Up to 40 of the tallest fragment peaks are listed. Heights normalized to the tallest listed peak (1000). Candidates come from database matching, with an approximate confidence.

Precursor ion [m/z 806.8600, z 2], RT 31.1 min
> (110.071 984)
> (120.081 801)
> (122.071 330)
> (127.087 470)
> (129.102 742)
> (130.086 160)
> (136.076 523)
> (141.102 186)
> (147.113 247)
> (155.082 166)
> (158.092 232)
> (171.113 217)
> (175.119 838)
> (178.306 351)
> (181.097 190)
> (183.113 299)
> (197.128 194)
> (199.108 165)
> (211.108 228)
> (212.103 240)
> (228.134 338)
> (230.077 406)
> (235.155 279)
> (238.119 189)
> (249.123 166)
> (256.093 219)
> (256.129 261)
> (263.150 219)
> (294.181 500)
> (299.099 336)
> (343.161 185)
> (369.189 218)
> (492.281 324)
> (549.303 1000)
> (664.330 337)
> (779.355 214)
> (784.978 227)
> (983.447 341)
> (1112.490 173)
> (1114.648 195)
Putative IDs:
  INDSAEGFDDGPTFK, 99%
Matched intensity: 44%
Bonds covered: 10 of 14
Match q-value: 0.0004
Organism: Scylla paramamosain
Precursor neutral mass: 1611.705 Da
Residues whose order the peaks leave open: I1-N2, S4-A5, G7-F8, P12-T13
Peak annotations:
- 147.113: y1+
- 294.181: y2+
- 492.281: y4+
- 549.303: y5+
- 664.330: y6+
- 779.355: y7+
- 983.447: y9+
- 1112.490: y10+
- 228.134: b2+
- 343.161: b3+
- 129.102: y1-H2O+
- 130.086: y1-NH3+
- 211.108: b2-NH3+
- 238.119: int GPT-H2O
- 256.129: int GPT
- 120.081: imm. F

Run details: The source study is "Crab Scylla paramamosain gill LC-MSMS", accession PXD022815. Taxon: Scylla paramamosain. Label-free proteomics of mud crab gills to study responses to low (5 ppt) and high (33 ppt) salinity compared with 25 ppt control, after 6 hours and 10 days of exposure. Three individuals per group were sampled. Protease for the digest: trypsin. The peptide ions were fragmented by HCD; the mass spectrometer was Orbitrap Fusion Lumos.